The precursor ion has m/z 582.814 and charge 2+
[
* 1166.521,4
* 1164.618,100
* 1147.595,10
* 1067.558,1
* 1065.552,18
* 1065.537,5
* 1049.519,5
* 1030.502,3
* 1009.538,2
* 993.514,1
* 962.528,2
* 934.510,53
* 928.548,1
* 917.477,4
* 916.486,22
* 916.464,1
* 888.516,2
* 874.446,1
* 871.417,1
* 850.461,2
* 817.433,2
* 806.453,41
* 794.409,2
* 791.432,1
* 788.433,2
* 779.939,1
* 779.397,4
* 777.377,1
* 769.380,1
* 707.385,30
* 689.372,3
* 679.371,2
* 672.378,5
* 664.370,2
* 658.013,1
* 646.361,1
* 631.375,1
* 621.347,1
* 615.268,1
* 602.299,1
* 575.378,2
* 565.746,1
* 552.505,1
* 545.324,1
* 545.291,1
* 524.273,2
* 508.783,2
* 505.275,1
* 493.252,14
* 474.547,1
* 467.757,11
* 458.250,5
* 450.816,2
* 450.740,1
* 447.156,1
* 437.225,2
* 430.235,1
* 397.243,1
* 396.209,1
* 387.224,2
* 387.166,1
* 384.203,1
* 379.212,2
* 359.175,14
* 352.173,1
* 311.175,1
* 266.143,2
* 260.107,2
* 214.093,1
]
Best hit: VMQVK[+86.0368]NFGR
Chance of being right: 0.90
Other contenders: -
Chemical formula: C51H85N15O14S
Monoisotopic mass: 1163.6121 Da
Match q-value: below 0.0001
Taxon: Mus musculus
Neutral mass: 1163.613 Da
Annotation:
260.11 → internal MQ
359.18 → b3
379.21 → y3
467.76 → y7++
493.25 → y4
672.38 → b5
707.39 → y5
806.45 → y6
916.46 → b7-NH3
917.48 → y7-NH3
934.51 → y7
1065.55 → y8
1164.62 → precursor

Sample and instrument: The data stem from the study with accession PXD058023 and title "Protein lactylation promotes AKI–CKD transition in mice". Sample from Mus musculus. Recorded for this sample: material: kidney. Peptides were generated by digestion with trypsin. The instrument was timsTOF Pro. Fragment m/z values are singly charged equivalents where a charge could be assigned, and as recorded otherwise.